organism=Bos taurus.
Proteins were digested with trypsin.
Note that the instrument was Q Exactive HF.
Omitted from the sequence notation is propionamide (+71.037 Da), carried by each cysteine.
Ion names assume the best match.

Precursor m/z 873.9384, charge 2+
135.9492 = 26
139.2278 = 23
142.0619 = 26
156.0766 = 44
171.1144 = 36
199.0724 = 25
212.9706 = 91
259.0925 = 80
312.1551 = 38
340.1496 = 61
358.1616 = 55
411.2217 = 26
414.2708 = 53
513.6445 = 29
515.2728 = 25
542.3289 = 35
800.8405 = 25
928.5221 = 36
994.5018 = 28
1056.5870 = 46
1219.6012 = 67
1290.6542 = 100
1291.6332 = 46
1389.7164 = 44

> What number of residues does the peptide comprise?
Residue count: 15.

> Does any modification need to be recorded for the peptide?
Yes, the peptide carries dioxidation on M6.

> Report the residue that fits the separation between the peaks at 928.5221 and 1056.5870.
The two peaks differ by 128.0649; this matches glutamine (Q), residue mass 128.0586.

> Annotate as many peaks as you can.
414.27 [y4]; 542.33 [y5]; 928.52 [y8]; 1056.59 [y9]; 1219.60 [y10]; 1290.65 [y11]; 1389.72 [y12]; 259.09 [b2]; 358.16 [b3]; 340.15 [b3-18]; 171.11 [internal VA]

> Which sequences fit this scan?
EEVVAM[Dioxidation]QSWLQGPLK (good, 90%)